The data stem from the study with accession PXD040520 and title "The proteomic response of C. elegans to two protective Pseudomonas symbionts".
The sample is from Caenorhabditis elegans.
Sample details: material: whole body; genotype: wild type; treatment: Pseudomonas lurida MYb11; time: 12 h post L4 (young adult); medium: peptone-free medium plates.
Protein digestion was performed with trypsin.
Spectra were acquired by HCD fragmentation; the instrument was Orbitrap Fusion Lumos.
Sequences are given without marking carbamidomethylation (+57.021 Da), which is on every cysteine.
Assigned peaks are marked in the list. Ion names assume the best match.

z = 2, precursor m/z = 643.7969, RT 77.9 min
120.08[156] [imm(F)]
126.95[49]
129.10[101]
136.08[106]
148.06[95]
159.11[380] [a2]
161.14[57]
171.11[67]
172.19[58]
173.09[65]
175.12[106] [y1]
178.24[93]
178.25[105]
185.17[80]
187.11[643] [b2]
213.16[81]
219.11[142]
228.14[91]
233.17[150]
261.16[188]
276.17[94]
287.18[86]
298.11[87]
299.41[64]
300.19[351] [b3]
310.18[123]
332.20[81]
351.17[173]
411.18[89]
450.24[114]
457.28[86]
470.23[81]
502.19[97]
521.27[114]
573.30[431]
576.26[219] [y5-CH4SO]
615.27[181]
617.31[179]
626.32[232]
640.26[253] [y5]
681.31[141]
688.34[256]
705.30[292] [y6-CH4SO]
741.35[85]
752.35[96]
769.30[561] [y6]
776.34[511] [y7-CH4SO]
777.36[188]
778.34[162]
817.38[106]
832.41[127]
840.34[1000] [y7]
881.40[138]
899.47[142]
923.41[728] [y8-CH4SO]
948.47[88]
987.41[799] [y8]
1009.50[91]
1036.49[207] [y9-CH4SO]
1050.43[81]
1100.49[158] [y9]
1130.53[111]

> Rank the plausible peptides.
{"SVIFAECSM[+15.9949]AR": "99%"}
Likely co-fragmented peptide: GFCHLYSGQEACAVGM[+15.9949]K, charge 3, m/z 644.28; its peaks: 351.17 [y3], 450.24 [y4], 502.19 [b4], 615.27 [b5], 681.31 [y6], 778.34 [b6]